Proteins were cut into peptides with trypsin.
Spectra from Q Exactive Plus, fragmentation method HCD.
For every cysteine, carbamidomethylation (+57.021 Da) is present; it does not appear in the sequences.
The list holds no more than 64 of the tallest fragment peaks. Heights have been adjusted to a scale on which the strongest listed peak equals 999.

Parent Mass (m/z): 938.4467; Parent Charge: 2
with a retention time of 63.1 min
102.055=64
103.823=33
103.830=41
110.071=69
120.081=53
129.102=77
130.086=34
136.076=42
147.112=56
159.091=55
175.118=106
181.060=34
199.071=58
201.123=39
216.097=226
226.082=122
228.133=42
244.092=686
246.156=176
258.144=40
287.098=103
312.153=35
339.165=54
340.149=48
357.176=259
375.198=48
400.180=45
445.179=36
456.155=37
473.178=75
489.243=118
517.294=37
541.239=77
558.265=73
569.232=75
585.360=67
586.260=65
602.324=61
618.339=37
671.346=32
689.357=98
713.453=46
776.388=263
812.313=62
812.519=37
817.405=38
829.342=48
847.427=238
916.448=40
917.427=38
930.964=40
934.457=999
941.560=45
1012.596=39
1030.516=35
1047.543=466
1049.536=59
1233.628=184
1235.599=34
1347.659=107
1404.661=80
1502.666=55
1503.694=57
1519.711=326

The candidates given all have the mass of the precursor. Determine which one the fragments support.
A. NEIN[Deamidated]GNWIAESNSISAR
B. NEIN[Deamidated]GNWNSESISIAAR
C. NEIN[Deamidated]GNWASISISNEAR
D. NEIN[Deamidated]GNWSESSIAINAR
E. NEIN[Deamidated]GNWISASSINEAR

NEIN[Deamidated]GNWISASSINEAR, listed as E.

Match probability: 99%
Annotated peaks: 102.055 [immonium E], 159.091 [immonium W], 175.118 [y(1)], 201.123 [int. IS], 216.097 [a(2)], 226.082 [b(2)-18], 228.133 [int. IN], 244.092 [b(2)], 246.156 [y(2)], 287.098 [int. N[Deamidated]GN], 339.165 [b(3)-18], 340.149 [b(3)-17], 357.176 [b(3)], 375.198 [y(3)], 400.180 [int. IN[Deamidated]GN], 473.178 [int. N[Deamidated]GNW], 489.243 [y(4)], 602.324 [y(5)], 671.346 [y(6)-18], 689.357 [y(6)], 776.388 [y(7)], 812.313 [b(7)-17], 829.342 [b(7)], 847.427 [y(8)], 916.448 [y(9)-18], 917.427 [y(9)-17], 934.457 [y(9)], 1030.516 [y(10)-17], 1047.543 [y(10)], 1233.628 [y(11)], 1347.659 [y(12)], 1519.711 [y(14)]